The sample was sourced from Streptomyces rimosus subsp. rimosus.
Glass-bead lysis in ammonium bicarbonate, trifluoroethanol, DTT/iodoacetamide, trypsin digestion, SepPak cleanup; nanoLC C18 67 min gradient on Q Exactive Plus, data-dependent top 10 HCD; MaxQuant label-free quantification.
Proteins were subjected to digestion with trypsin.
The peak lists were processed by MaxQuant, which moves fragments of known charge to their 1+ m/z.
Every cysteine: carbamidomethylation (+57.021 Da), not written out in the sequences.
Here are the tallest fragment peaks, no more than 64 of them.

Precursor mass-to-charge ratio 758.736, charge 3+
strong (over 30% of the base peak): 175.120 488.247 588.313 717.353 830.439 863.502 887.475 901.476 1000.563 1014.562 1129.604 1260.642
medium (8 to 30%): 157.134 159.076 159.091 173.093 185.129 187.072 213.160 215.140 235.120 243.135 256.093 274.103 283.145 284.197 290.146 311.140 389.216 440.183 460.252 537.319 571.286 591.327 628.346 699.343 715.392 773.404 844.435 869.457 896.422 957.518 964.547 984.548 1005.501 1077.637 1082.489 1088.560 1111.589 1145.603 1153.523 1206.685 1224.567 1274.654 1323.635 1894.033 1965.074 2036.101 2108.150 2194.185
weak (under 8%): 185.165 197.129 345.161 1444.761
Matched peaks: 175.12 [y1], 290.15 [y2], 389.22 [y3], 460.25 [y4], 588.31 [y5], 717.35 [y6], 830.44 [y7], 901.48 [y8], 1014.56 [y9], 1145.60 [y10], 1274.65 [y11], 173.09 [b2], 591.33 [b6], 887.48 [b9], 1000.56 [b10], 1129.60 [b11], 1260.64 [b12], 1444.76 [b14], 571.29 [y5-17], 699.34 [y6-18], 1111.59 [b11-18], 157.13 [internal-AL-28], 185.13 [internal-AL], 215.14 [internal-LE-28], 235.12 [internal-PH], 243.14 [internal-LE]
Putative peptide: TALPHAPAQLEMLALEQAVDR
Probability: 0.99
Molecular formula: C99H164N28O31S
Explained intensity: 59%
Cleavages seen: 14 of 20
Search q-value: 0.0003
Observed mass: 2273.186 Da